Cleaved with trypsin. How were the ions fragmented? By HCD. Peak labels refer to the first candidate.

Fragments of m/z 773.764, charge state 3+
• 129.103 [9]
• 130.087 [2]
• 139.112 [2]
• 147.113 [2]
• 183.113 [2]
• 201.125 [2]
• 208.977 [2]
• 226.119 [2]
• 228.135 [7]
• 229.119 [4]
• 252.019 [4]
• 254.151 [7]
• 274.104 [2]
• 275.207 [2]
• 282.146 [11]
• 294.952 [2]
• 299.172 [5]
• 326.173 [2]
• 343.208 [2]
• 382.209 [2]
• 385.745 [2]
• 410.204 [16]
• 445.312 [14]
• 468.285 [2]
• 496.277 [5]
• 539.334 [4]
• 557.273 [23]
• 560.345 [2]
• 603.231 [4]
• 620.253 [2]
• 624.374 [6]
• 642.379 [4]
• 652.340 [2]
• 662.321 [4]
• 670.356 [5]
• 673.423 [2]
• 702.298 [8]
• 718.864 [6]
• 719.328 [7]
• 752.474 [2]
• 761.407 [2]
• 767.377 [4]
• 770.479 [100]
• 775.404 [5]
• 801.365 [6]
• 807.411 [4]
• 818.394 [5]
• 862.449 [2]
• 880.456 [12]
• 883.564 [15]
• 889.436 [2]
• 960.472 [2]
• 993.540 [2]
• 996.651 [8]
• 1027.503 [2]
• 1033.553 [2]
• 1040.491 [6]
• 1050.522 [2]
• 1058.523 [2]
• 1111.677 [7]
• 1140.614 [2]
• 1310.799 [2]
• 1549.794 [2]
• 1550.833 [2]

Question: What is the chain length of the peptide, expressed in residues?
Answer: 21 amino acid residues.

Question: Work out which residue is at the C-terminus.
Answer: Residue: lysine (K).

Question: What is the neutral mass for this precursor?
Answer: It is 2318.270 Da, since (m/z − 1.00728) × 3 gives that value.

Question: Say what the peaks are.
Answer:
* 147.113 = y1 +K
* 275.207 = y2 +K
* 445.312 = y4 +GL
* 560.345 = y5 +D
* 673.423 = y6 +L
* 770.479 = y7 +P
* 385.745 = y7^2
* 883.564 = y8 +L
* 996.651 = y9 +L
* 1111.677 = y10 +D
* 282.146 = b3 +(-17.03)-QAV
* 410.204 = b4 +Q
* 557.273 = b5 +F
* 670.356 = b6 +I
* 807.411 = b7 +H
* 1050.522 = b9 +KD
* 662.321 = b12^2 +SAD
* 718.864 = b13^2 +L
* 1549.794 = b14 +L
* 775.404 = b14^2
* 880.456 = b16^2 +PL
* 129.103 = y1-H2O
* 130.087 = y1-NH3
* 752.474 = y7-H2O
* 652.340 = b6-H2O
* 254.151 = a3
* 382.209 = a4
* 201.125 = int(DL-CO)
* 228.135 = int(VQ)
* 229.119 = int(DL)
* 274.104 = int(DSA)
* 299.172 = int(AVQ)
* 326.173 = int(PLD)
* 496.277 = int(PLDGL)
* 624.374 = int(PLDGLK)

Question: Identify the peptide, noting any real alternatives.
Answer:
* (-17.03)-QAVQFIHKDSADLLPLDGLKK (99%)

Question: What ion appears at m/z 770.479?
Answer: At m/z 770.479 the ion is y7, which denotes the last 7 residues (PLDGLKK), charge 1+.

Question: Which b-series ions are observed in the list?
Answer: b3, b4, b5, b6, b7, b9, b12, b13, b14 and b16.